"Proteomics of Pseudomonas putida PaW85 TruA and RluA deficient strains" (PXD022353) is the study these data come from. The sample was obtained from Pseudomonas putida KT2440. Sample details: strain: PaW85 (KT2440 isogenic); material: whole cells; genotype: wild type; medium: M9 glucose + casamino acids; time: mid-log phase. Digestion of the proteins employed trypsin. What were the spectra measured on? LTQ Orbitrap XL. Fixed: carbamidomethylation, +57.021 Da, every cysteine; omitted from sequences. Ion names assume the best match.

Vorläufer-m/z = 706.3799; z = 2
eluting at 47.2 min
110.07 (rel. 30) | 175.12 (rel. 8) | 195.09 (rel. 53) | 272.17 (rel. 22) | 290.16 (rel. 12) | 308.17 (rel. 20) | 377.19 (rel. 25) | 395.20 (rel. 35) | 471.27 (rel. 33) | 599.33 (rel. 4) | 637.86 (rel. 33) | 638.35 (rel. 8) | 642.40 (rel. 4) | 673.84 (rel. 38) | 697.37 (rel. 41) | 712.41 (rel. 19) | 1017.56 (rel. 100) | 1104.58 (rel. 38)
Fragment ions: {"175.12": "y1", "471.27": "y4", "599.33": "y5", "712.41": "y6", "1017.56": "y9", "1104.58": "y10", "637.86": "y12^2+", "195.09": "b2", "308.17": "b3", "395.20": "b4", "290.16": "b3-H2O", "377.19": "b4-H2O", "697.37": "prec-H2O^2+", "110.07": "imm. H"}
Peptide call: HGLSPHALQPAQR
How sure: confident
Also possible: n/a
Molecular formula: C61H98N22O17
Theoretical neutral mass: 1410.7480 Da
Matched intensity: 86%
Backbone bonds with an ion: 8 of 12
From protein: HTH-type transcriptional regulatory protein TyrR (dctD-I, Q88R71)
Residues: 345-357
Protein's organism: Pseudomonas putida
Observed mass: 1410.745 Da
Residues whose order the peaks leave open: P5-A7, P10-Q12